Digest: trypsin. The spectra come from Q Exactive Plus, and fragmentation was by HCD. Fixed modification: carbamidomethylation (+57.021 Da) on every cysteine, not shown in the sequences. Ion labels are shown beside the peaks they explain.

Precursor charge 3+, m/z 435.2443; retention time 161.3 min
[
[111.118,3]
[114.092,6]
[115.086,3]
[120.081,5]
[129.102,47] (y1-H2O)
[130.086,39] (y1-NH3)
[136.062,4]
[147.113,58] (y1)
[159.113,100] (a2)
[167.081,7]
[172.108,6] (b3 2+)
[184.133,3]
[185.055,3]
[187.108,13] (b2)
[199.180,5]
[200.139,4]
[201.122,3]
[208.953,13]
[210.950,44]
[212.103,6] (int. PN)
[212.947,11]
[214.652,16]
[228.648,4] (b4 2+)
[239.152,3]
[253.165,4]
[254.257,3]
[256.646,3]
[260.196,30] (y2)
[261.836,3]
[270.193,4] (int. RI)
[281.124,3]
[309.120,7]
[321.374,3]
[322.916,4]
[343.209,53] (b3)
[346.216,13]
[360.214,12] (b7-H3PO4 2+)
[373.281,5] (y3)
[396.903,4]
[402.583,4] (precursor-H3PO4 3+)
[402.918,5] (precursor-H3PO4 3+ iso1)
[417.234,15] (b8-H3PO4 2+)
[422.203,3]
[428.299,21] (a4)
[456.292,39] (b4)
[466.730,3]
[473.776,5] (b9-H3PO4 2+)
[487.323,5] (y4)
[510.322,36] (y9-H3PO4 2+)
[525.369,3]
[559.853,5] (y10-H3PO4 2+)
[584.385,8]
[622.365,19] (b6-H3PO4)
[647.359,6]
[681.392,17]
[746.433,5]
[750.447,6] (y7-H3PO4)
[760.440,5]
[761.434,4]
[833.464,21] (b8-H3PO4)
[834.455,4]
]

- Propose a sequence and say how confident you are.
  1. SVRIPS[Phospho]PNILK (confidence 0.99)

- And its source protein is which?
  Zinc finger protein 318 (ZNF318, Q5VUA4), residues 2096 to 2106.

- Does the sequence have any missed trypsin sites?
  1; cleavage was missed after R3.

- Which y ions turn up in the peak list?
  y1, y2, y3 and y4.

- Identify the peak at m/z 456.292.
  For m/z 456.292, the assignment is b4: the first 4 residues (SVRI), charge 1+.